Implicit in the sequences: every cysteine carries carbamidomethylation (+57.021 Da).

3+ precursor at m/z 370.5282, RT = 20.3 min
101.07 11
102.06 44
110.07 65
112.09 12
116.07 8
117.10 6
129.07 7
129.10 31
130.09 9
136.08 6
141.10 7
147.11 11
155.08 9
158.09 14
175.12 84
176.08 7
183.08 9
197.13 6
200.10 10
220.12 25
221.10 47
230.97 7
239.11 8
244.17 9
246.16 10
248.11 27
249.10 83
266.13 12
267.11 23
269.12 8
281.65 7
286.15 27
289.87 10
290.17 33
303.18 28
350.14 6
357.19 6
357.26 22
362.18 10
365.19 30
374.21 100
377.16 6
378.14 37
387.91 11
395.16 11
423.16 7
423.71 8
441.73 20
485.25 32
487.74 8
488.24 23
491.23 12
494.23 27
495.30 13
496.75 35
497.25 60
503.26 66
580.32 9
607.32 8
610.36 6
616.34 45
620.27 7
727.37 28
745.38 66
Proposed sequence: VQHELEAQR
Chance of being right: 0.99
PTMs: none
Molecular formula: C46H76N16O16
Calculated monoisotopic mass: 1108.5625 Da
Precursor mass error: +0.2 ppm
Explained intensity: 62%
From protein: Envoplakin (EVPL, Q92817)
Protein positions: 931-939
Measured neutral mass: 1108.563 Da
Peaks accounted for:
175.12  y1
303.18  y2
374.21  y3
503.26  y4
616.34  y5
745.38  y6
441.73  y7^2
365.19  b3
494.23  b4
607.32  b5
158.09  y1-17
286.15  y2-17
357.19  y3-17
485.25  y4-18
727.37  y6-18
496.75  y8-18^2
200.10  int. AQ
239.11  int. HE-28
249.10  int. HE-18
266.13  int. QH
267.11  int. HE
101.07  imm Q
102.06  imm E
110.07  imm H
112.09  imm R-17

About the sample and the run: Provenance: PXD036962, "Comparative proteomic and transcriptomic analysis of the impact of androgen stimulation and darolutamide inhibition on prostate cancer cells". The sample was prepared from Homo sapiens. Experimental condition: strain: VCaP; material: prostate cancer cell line. Peptides were generated by digestion with trypsin. Tandem mass spectra were obtained on Q Exactive Plus by means of HCD fragmentation.